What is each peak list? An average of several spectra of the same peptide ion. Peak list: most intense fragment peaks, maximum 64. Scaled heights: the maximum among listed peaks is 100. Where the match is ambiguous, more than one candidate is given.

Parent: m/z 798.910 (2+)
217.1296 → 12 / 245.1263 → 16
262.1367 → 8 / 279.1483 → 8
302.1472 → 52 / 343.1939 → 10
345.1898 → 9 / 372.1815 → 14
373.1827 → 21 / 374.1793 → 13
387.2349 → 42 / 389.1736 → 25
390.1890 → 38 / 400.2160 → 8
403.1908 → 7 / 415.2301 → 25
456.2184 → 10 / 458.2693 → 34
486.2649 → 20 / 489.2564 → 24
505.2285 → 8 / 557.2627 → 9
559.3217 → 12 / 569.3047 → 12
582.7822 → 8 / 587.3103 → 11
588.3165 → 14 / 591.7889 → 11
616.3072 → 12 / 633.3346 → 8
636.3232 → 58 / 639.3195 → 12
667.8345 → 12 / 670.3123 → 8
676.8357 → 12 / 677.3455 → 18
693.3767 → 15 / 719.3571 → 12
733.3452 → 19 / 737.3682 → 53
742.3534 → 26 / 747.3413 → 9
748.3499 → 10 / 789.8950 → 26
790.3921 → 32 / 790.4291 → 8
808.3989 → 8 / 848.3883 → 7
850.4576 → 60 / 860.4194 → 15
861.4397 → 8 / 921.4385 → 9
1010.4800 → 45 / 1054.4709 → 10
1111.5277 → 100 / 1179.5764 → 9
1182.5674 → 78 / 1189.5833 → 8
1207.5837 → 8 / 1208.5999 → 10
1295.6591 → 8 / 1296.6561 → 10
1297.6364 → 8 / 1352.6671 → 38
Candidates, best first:
  LMGLATC(+57.02)LTFVQDK, probability 0.99
Molecular formula: C70H117N17O21S2
Theoretical neutral mass: 1595.8051 Da
Bond coverage: 12 of 13
Order taken from the database: D13-K14
Identified fragments: y2 = 262.14 | y3 = 390.19 | y4 = 489.26 | y5 = 636.32 | y6 = 737.37 | y7 = 850.46 | y8 = 1010.48 | y9 = 1111.53 | y10 = 1182.57 | y10 2+ = 591.79 | y11 = 1295.66 | y12 = 1352.67 | y12 2+ = 676.84 | y13 2+ = 742.35 | b2 = 245.13 | b3 = 302.15 | b4 = 415.23 | b5 = 486.26 | b6 = 587.31 | b7 = 747.34 | b8 = 860.42 | b11 = 1207.58 | y3-H2O = 372.18 | y6-H2O = 719.36 | y10-H2O 2+ = 582.78 | y11-H2O 2+ = 639.32 | y12-H2O 2+ = 667.83 | y13-H2O 2+ = 733.35 | b6-H2O = 569.30 | b11-H2O = 1189.58 | a2 = 217.13 | a4 = 387.23 | a5 = 458.27 | a6 = 559.32 | prec-H2O 2+ = 789.90 | prec-NH3 2+ = 790.39 | GLAT internal = 343.19 | MGLA internal = 373.18 | y12 2+ isotope = 677.35 | b11 isotope = 1208.60 | y11 isotope = 1296.66

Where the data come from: The sample was sourced from Zea mays. Fragmentation technique: CID.